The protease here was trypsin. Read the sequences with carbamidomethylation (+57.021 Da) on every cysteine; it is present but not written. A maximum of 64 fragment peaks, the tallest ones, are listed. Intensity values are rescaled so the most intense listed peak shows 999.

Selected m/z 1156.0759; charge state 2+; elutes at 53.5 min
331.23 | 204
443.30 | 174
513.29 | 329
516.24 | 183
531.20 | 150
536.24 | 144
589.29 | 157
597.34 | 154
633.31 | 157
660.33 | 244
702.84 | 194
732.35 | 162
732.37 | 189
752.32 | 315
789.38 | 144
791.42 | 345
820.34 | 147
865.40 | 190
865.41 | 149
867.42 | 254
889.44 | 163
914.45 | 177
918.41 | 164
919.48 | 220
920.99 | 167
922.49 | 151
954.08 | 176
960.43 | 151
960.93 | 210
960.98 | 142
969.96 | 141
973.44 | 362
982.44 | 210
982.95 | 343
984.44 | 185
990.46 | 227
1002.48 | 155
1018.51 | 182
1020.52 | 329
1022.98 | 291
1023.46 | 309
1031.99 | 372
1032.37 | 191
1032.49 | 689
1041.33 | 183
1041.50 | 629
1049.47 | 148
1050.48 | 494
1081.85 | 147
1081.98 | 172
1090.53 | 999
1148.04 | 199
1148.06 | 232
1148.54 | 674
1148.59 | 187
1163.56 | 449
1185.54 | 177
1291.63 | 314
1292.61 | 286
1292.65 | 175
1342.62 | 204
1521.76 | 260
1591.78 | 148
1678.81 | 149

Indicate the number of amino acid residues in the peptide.
A total of 21 residues.

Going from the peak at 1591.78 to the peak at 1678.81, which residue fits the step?
The two peaks differ by 87.03; this matches serine (S), residue mass 87.03.

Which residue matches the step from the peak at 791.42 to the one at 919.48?
The separation is 128.06, consistent with glutamine (Q) at residue mass 128.06.

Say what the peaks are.
b6 752.32
y8 791.42
b7 865.41
y9 919.48
b18-NH3++ 982.95
y10 1020.52
b19-H2O++ 1031.99
b9-H2O 1032.49
b9 1050.48
b20++ 1090.53
y11 1148.59
b10 1163.56
b11 1291.63
b14 1591.78
b15 1678.81

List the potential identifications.
HLNEEELGQLQTQASDTSVVL
Estimated confidence: 99%